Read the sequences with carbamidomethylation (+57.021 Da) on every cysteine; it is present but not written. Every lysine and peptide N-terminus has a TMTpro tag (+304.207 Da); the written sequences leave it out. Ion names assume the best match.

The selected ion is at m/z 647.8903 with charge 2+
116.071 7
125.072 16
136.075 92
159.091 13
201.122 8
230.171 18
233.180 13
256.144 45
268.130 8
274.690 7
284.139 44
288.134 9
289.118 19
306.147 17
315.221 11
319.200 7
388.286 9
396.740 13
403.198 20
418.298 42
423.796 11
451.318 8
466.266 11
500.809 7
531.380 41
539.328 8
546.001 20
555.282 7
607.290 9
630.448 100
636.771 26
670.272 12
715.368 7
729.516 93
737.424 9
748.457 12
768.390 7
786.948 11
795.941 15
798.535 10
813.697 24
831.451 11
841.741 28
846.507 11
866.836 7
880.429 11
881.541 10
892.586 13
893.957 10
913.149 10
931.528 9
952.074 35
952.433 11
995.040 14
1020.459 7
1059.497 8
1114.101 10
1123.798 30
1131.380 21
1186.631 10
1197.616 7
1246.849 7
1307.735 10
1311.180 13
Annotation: 306.147 (y2), 403.198 (y3), 418.298 (b1), 531.380 (b2), 630.448 (b3), 729.516 (b4), 892.586 (b5), 288.134 (y2-H2O), 136.075 (Y immonium), 159.091 (W immonium)
Peptide matches:
  LLVVYPWT: confident
Chemical formula: C59[13C]7H100N10[15N]2O14; Calculated mass: 1293.7658 Da; Mass error: +0.2 ppm; Explained intensity: 37%; Bond coverage: 6 of 7; Order not fixed by the main ion series: W7-T8

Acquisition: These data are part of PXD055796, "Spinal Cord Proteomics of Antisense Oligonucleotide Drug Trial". Material from Homo sapiens was analysed. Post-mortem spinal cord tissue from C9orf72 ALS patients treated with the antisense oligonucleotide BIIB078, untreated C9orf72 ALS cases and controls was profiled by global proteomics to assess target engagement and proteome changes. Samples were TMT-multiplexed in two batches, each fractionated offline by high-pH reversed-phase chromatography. Recorded for this sample: run type: fraction series; material: spinal cord tissue; extract: high-pH reversed-phase peptide fraction; fraction: 62. For digestion, trypsin was used. Mass spectrometer Orbitrap Astral, fragmentation HCD.